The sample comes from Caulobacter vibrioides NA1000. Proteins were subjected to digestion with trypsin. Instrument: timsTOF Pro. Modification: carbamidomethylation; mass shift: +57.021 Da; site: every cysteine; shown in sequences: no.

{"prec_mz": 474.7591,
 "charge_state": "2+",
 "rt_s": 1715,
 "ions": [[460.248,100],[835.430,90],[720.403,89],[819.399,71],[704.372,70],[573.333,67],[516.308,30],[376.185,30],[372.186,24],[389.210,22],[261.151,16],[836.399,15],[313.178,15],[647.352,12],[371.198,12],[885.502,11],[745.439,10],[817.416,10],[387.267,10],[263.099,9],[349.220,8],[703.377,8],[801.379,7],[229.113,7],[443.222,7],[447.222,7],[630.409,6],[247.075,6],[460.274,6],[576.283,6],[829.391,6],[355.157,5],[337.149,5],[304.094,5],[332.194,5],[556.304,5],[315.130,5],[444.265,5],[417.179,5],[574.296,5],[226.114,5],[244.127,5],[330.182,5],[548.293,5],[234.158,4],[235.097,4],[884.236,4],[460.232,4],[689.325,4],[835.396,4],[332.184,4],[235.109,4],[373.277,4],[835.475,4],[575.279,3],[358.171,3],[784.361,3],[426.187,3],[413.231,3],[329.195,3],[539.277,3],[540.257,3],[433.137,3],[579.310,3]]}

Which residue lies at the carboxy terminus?
Lysine, K.

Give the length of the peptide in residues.
8 amino acid residues.

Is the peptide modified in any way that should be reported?
No.

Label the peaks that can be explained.
229.11 [b2]; 235.11 [internal-DF-CO]; 244.13 [y2-NH3]; 261.15 [y2]; 263.10 [internal-DF]; 332.19 [internal-FLA]; 358.17 [b3-H2O]; 372.19 [y3-NH3]; 376.19 [b3]; 389.21 [y3]; 443.22 [y4-NH3]; 447.22 [internal-DFLA]; 460.25 [y4]; 556.30 [y5-NH3]; 573.33 [y5]; 703.38 [y6-NH3]; 720.40 [y6]; 817.42 [y7-H2O]; 835.43 [y7]

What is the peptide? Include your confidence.
IDFLAQNK
Posterior probability: 0.99

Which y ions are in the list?
y2, y3, y4, y5, y6 and y7.

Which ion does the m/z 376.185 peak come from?
The signal at m/z 376.185 corresponds to b3, namely the first 3 residues (IDF), charge 1+.